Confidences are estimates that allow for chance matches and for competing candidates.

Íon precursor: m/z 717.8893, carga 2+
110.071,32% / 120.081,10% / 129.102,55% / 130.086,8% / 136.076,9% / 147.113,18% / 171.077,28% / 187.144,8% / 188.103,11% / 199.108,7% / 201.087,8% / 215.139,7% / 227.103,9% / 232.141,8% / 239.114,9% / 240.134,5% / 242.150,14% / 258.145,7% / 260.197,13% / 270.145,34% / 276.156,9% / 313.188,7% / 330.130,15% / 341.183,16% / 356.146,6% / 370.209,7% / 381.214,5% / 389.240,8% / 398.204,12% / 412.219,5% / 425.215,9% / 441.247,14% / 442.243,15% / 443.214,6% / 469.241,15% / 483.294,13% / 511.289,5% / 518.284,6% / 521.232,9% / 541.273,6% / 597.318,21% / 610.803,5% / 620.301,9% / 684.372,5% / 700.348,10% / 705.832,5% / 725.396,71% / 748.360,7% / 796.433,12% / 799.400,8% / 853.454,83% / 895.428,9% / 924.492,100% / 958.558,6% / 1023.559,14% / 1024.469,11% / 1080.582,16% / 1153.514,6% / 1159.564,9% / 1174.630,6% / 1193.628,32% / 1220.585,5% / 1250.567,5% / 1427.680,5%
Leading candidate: [Acetyl]-QNLIKN[Deamidated]RTNYK, good; alternatively [Acetyl]-QNLIKNRTN[Deamidated]YK, speculative
Mods: acetylation on the N-terminus and deamidation on N6; Chemical formula: C62H103N19O20; Theoretical neutral mass: 1433.7627 Da; Matched intensity: 27%; Backbone bonds with an ion: 4 of 10; Residues the ladder does not order: N2-L3, K5-Y10
Peak identities (top candidate): 147.113 y1 +K, 924.492 y7, 171.077 b1 +[Acetyl]-Q, 398.204 b3 +NL, 511.289 b4 +I, 129.102 y1-H2O, 130.086 y1-NH3, 370.209 a3, 483.294 a4, 136.076 Y immonium

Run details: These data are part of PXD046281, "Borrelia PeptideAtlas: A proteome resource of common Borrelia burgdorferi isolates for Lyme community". Organism of origin: Borreliella burgdorferi. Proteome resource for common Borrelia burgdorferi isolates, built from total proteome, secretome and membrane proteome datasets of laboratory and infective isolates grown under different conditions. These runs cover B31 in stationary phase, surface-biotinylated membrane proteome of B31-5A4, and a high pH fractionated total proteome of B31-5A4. Experimental condition: run type: fraction series; strain: B31-5A4; extract: total proteome, high pH reversed-phase fractionation; fraction: fraction 9.